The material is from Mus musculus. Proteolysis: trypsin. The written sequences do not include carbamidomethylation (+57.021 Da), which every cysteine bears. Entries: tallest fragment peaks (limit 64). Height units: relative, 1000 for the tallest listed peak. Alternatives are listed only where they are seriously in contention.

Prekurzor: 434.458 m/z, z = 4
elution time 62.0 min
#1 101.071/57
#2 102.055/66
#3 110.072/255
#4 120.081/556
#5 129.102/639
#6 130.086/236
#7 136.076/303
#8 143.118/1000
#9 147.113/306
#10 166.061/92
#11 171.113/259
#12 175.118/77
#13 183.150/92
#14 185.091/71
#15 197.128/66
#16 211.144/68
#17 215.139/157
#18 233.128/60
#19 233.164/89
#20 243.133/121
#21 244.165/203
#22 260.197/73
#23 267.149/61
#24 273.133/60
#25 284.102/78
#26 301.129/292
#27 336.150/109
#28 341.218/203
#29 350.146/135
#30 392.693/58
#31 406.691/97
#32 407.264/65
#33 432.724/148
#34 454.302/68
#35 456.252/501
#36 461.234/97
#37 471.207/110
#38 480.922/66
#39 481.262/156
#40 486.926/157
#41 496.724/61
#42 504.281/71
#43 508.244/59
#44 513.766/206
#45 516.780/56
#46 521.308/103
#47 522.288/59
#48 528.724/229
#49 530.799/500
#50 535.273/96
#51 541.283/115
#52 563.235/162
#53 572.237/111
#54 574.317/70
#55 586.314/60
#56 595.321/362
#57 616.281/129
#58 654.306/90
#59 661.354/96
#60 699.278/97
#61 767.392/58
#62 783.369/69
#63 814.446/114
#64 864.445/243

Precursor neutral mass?
With 1.00728 as the proton mass, (m/z − 1.00728) × 4 = 1733.803 Da.

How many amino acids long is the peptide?
Peptide length = 14 residues.

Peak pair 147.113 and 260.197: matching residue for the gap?
Between the peaks lies a gap of 113.084, matching leucine or isoleucine (L/I), for which the residue mass is 113.084.

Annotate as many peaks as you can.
{"immonium E": 102.055, "immonium H": 110.072, "immonium F": 120.081, "y1-H2O+": 129.102, "y1-NH3+": 130.086, "y1+": 147.113, "y2+": 260.197, "b5++": 350.146, "b6++": 406.691, "y3+": 407.264, "b7++": 471.207, "y4-NH3+": 504.281, "y4+": 521.308, "b8++": 528.724, "b9-H2O++": 563.235, "b9++": 572.237, "b5+": 699.278}

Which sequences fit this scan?
REEM[Oxidation]HLEDSANFIK (confident, 99%)

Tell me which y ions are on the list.
y1, y2, y3 and y4.

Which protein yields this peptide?
Sarcoplasmic/endoplasmic reticulum calcium ATPase 2 (Atp2a2, O55143), residues 572 to 585.

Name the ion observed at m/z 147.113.
The signal at m/z 147.113 corresponds to y1+, namely the last residue (K), charge 1+.

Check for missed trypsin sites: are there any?
Cleavage was missed after R1, for a total of 1.